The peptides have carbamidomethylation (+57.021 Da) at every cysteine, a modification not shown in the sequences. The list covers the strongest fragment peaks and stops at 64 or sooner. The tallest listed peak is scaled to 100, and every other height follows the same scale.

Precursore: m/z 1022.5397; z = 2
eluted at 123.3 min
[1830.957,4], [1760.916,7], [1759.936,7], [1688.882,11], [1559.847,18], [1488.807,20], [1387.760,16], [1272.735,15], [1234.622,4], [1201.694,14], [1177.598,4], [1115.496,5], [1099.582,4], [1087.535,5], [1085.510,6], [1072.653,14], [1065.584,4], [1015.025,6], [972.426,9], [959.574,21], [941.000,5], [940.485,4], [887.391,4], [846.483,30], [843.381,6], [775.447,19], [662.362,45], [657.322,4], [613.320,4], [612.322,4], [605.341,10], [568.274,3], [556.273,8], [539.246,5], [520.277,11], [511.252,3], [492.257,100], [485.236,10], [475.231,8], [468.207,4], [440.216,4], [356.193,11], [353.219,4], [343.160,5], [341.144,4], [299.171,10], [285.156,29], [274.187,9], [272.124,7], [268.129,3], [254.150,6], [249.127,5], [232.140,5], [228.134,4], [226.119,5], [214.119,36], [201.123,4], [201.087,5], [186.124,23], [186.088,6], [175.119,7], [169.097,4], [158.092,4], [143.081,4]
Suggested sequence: NVAAEATDAEIIALGIPYGR - 0.99
Molecular formula: C90H146N24O30
Theoretical neutral mass: 2043.0637 Da
Precursor error: +0.6 ppm
Intensity explained: 79%
Bonds covered: 17 of 19
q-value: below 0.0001
Precursor neutral mass: 2043.065 Da
Identified fragments: 143.081 -> AA internal; 158.092 -> y1-NH3; 175.119 -> y1; 186.124 -> a2; 201.087 -> AE internal; 214.119 -> b2; 232.140 -> y2; 268.129 -> b3-NH3; 272.124 -> AAE internal; 285.156 -> b3; 343.160 -> AAEA internal; 356.193 -> b4; 468.207 -> b5-NH3; 475.231 -> y4-NH3; 485.236 -> b5; 492.257 -> y4; 539.246 -> b6-NH3; 556.273 -> b6; 605.341 -> y5; 657.322 -> b7; 662.362 -> y6; 775.447 -> y7; 843.381 -> b9; 846.483 -> y8; 959.574 -> y9; 972.426 -> b10; 1072.653 -> y10; 1085.510 -> b11; 1201.694 -> y11; 1272.735 -> y12; 1387.760 -> y13; 1488.807 -> y14; 1559.847 -> y15; 1688.882 -> y16; 1759.936 -> y17; 1830.957 -> y18

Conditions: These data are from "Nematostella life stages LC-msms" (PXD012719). The specimen is from Nematostella vectensis. Protease used: trypsin. Recorded with HCD fragmentation (instrument: Q Exactive).